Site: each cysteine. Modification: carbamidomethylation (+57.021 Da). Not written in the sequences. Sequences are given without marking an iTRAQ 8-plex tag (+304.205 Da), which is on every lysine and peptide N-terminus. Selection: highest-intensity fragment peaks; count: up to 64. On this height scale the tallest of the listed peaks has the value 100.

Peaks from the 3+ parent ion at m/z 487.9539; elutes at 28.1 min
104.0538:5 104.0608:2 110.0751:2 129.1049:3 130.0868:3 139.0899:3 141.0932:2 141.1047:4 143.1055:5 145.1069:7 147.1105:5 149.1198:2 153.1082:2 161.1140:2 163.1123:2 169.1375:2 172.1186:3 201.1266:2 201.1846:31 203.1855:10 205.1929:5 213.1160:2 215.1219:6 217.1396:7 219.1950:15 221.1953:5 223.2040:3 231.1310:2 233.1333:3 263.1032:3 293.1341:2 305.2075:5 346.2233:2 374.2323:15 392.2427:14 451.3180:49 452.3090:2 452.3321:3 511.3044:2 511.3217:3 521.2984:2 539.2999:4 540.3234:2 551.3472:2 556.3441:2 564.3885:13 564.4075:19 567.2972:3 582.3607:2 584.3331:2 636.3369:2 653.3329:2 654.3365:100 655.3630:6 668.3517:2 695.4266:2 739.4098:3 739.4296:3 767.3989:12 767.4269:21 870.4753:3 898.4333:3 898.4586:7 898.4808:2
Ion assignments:
451.3180  y1
564.4075  y2
392.2427  b1
654.3365  b3
767.4269  b4
898.4586  b5
521.2984  b2-H2O
636.3369  b3-H2O
511.3217  a2
739.4296  a4
263.1032  int(FD)
104.0538  immonium M
Best match: SFDLMLK (98%)
Modifications: only the fixed ones
Theoretical neutral mass: 1460.8522 Da
Explained intensity: 49%
Cleavages seen: 5 of 6
From protein: Alcohol dehydrogenase 1 (Ahy_B08g094338, A0A444Y8L6)
Species: Arachis hypogaea

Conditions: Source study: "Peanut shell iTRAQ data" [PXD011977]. The specimen is from Arachis hypogaea. The sample: run type: fraction series; material: shell; extract: high-pH reversed-phase peptide fraction; itraq channels: mixed treatment conditions. Protein digestion was performed with trypsin. Instrument | TripleTOF 5600.